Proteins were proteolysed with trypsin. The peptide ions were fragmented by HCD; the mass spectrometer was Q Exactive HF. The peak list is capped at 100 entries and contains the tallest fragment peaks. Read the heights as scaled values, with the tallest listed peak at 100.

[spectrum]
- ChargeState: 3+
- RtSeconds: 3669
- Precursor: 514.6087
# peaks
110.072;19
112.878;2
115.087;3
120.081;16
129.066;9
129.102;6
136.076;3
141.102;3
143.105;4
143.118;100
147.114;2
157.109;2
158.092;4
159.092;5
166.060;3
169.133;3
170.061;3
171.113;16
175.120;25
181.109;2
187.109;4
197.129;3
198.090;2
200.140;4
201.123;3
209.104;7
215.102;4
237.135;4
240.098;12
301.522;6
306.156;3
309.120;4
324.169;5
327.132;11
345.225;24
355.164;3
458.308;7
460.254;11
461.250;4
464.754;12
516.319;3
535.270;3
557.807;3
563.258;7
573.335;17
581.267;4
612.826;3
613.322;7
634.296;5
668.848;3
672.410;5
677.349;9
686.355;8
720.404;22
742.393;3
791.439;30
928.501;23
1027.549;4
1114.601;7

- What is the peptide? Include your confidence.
  GIEQSVHAFLDAVR
Est. probability: 99%
Competing matches: none in contention

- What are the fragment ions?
    110.07 H immonium
  120.08 F immonium
  143.12 a2
  157.11 y1-H2O
  158.09 y1-NH3
  171.11 b2
  175.12 y1
  181.11 internal-HA-CO
  187.11 internal-SV
  209.10 internal-HA
  237.14 internal-VH
  306.16 internal-SVH-H2O
  324.17 internal-SVH
  345.23 y3
  460.25 y4
  464.75 y8^2+
  557.81 y10^2+
  573.34 y5
  612.83 y11-H2O^2+
  613.32 y11-NH3^2+
  677.35 y12-H2O^2+
  686.36 y12^2+
  720.40 y6
  791.44 y7
  928.50 y8
  1114.60 y10

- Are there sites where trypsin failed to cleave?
  None.

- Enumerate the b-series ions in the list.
  b2.

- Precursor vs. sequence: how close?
  A theoretical m/z of 514.6072 puts the error at +2.9 ppm.